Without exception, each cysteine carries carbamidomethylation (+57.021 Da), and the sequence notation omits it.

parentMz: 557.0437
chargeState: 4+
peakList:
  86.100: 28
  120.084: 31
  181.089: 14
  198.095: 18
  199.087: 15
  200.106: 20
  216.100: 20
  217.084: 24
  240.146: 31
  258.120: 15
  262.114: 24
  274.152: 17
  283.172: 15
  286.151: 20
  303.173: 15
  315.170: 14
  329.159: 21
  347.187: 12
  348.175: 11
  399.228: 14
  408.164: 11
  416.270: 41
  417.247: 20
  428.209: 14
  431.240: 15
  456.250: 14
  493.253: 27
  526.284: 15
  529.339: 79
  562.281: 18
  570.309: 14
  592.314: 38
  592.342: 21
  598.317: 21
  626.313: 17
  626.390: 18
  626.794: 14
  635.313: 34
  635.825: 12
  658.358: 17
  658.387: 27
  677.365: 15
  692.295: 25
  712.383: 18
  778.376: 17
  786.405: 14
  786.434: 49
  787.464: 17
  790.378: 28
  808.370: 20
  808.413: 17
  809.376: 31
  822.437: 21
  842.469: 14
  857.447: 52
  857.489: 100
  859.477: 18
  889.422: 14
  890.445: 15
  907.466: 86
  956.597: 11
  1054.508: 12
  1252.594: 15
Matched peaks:
y2 +QR 303.173
y4 +LL 529.339
y5 +E 658.387
y6 +Q 786.434
y7 +A 857.489
b4 493.253
b5 +V 592.314
b8 +SEV 907.466
b11²⁺ +FNT 635.313
y2-NH3 286.151
y3-NH3 399.228
y14-H2O²⁺ 808.413
b3-H2O 347.187
b7-H2O 790.378
b8-NH3 890.445
b11-NH3 1252.594
b11-H2O²⁺ 626.313
b11-NH3²⁺ 626.794
Best match: LNHQVSEVFNTVAQELLQR (0.99)
Modifications: none | Chemical formula: C97H157N29O31 | Monoisotopic mass: 2224.1600 Da | Error: -6.4 ppm | Matched intensity: 41% | Backbone bonds with an ion: 9 of 18 | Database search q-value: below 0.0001 | Taxon: Homo sapiens | Measured neutral mass: 2224.146 Da | Residues the ladder does not order: L1-Q4, S6-V8, F9-T11, Q18-R19

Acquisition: Sample from Homo sapiens. Digestion was done with trypsin. Spectrometer: TripleTOF 5600.